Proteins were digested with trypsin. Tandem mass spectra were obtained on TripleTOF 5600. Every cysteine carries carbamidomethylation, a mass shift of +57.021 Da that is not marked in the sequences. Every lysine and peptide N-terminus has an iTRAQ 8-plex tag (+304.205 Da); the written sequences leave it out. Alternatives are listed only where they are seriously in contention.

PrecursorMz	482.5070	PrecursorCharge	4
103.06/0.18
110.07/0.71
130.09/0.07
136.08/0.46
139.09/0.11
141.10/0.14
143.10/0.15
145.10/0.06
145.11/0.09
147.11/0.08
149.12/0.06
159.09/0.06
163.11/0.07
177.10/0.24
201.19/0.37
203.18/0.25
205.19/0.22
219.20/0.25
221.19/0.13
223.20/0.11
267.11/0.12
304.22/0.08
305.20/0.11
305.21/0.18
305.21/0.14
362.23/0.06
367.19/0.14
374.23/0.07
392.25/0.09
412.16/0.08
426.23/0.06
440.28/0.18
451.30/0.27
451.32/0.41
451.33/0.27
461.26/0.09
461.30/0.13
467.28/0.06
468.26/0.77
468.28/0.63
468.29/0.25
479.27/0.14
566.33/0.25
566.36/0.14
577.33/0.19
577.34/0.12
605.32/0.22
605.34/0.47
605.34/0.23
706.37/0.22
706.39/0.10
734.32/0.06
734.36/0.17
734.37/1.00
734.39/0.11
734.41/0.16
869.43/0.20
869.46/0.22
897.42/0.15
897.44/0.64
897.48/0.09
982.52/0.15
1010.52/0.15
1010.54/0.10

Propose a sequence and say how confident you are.
YHEYIFGFDK (confident)

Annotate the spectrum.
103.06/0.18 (unassigned)
110.07/0.71 (imm H)
130.09/0.07 (unassigned)
136.08/0.46 (imm Y)
139.09/0.11 (unassigned)
141.10/0.14 (unassigned)
143.10/0.15 (unassigned)
145.10/0.06 (unassigned)
145.11/0.09 (unassigned)
147.11/0.08 (unassigned)
149.12/0.06 (unassigned)
159.09/0.06 (unassigned)
163.11/0.07 (unassigned)
177.10/0.24 (unassigned)
201.19/0.37 (unassigned)
203.18/0.25 (unassigned)
205.19/0.22 (unassigned)
219.20/0.25 (unassigned)
221.19/0.13 (unassigned)
223.20/0.11 (unassigned)
267.11/0.12 (unassigned)
304.22/0.08 (unassigned)
305.20/0.11 (unassigned)
305.21/0.18 (unassigned)
305.21/0.14 (tag ion)
362.23/0.06 (unassigned)
367.19/0.14 (unassigned)
374.23/0.07 (unassigned)
392.25/0.09 (unassigned)
412.16/0.08 (unassigned)
426.23/0.06 (unassigned)
440.28/0.18 (a1)
451.30/0.27 (unassigned)
451.32/0.41 (y1)
451.33/0.27 (unassigned)
461.26/0.09 (unassigned)
461.30/0.13 (unassigned)
467.28/0.06 (unassigned)
468.26/0.77 (unassigned)
468.28/0.63 (b1)
468.29/0.25 (unassigned)
479.27/0.14 (unassigned)
566.33/0.25 (unassigned)
566.36/0.14 (y2)
577.33/0.19 (unassigned)
577.34/0.12 (a2)
605.32/0.22 (unassigned)
605.34/0.47 (b2)
605.34/0.23 (unassigned)
706.37/0.22 (unassigned)
706.39/0.10 (a3)
734.32/0.06 (unassigned)
734.36/0.17 (unassigned)
734.37/1.00 (b3)
734.39/0.11 (unassigned)
734.41/0.16 (unassigned)
869.43/0.20 (unassigned)
869.46/0.22 (unassigned)
897.42/0.15 (unassigned)
897.44/0.64 (b4)
897.48/0.09 (unassigned)
982.52/0.15 (unassigned)
1010.52/0.15 (b5)
1010.54/0.10 (unassigned)